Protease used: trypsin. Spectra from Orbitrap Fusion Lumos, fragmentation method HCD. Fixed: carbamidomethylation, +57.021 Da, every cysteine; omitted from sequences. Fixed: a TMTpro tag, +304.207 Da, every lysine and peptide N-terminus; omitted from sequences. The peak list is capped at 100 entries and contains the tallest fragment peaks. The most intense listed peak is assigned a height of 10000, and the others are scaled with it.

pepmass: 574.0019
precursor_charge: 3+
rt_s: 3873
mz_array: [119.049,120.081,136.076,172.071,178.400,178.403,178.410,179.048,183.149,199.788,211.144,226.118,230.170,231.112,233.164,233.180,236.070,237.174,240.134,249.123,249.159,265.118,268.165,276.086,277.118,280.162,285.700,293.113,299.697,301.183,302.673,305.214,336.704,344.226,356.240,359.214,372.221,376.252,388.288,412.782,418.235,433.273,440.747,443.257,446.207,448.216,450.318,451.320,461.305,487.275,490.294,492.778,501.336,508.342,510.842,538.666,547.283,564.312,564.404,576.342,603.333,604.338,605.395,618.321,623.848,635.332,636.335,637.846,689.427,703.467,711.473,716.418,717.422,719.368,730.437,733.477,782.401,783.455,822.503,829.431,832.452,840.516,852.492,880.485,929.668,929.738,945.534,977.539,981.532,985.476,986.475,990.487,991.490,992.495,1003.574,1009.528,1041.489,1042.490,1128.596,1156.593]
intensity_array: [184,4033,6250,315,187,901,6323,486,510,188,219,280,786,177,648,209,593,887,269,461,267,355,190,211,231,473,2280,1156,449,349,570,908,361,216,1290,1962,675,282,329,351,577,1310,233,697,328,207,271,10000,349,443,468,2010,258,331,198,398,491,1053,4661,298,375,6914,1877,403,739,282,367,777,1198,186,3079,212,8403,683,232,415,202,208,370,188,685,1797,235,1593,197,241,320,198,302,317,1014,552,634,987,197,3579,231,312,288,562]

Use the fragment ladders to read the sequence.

With a charge of 3+, the precursor at m/z 574.0019 amounts to 1718.984 Da as a neutral molecule.

Here is the y series, read from the C-terminus and starting from water plus a proton (19.018):
y1 451.320: +432.302 = K(+304.21)
y2 564.404: +113.084 = L/I
y3 711.473: +147.069 = F
y4 840.516: +129.043 = E
y5 1003.574: +163.058 = Y
End of the y ladder to MH+: 716.42 = an unread stretch

The b ions, taken from the N-terminus, build up from a proton (1.007):
b1 433.273: +432.266 = Q with the terminal +304.21
b2 490.294: +57.021 = G
b3 604.338: +114.044 = N
b4 717.422: +113.084 = L/I
b5 880.485: +163.063 = Y
b6 1009.528: +129.043 = E
b7 1156.593: +147.065 = F
Last b ion to MH+ minus water: 545.39 = a gap consistent with K(+304.21) + L/I

QGNLYEFLK is the matched peptide, and its calculated mass is 1718.985 Da. Caveat: nothing in these steps tells L from I.

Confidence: 99%
Ion assignments:
- F immonium, 120.081
- Y immonium, 136.076
- int GN, 172.071
- int EF-CO, 249.123
- int YE-CO, 265.118
- int EF, 277.118
- int YE, 293.113
- cleaved tag, 305.214
- y3++, 356.240
- b1, 433.273
- int GNLY, 448.216
- y1, 451.320
- b2, 490.294
- y2, 564.404
- a3, 576.342
- b3, 604.338
- a4, 689.427
- y3, 711.473
- b4, 717.422
- y4-H2O, 822.503
- y4, 840.516
- a5, 852.492
- b5, 880.485
- a6, 981.532
- b6-NH3, 992.495
- y5, 1003.574
- b6, 1009.528
- a7, 1128.596
- b7, 1156.593